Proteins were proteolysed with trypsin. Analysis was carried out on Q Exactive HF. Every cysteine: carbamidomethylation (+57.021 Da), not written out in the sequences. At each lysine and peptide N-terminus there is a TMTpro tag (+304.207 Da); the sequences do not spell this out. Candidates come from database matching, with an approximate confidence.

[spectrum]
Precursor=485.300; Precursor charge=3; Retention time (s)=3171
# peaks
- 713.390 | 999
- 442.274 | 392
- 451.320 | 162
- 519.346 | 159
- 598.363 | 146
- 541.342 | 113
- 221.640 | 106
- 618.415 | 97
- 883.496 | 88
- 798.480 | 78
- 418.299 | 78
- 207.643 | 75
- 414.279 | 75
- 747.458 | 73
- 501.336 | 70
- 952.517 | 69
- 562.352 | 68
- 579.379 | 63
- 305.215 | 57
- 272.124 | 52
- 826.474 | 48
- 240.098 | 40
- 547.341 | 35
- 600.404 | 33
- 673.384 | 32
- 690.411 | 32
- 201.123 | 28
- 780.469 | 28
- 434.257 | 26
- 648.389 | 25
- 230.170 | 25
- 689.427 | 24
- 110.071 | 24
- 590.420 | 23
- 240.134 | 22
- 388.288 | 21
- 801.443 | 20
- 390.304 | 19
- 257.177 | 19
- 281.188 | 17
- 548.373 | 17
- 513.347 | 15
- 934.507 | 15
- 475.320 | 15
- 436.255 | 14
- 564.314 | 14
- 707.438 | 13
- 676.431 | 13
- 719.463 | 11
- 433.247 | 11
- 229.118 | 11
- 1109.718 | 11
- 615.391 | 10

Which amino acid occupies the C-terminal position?
Residue: lysine (K).

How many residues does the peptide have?
Residue count: 7.

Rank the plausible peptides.
ITVEQQK (high)

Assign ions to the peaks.
y1 451.320, b2 519.346, b3 618.415, b1 418.299, b4 747.458, b2-18 501.336, y2-17 562.352, y2 579.379, whole tag 305.215, b3-18 600.404, y3-17 690.411, y3-18 689.427, a3 590.420, a1 390.304, y3 707.438, a4 719.463

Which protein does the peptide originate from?
Ras-related protein Rab-8A (Rab8a, P35280), residues 191 to 197.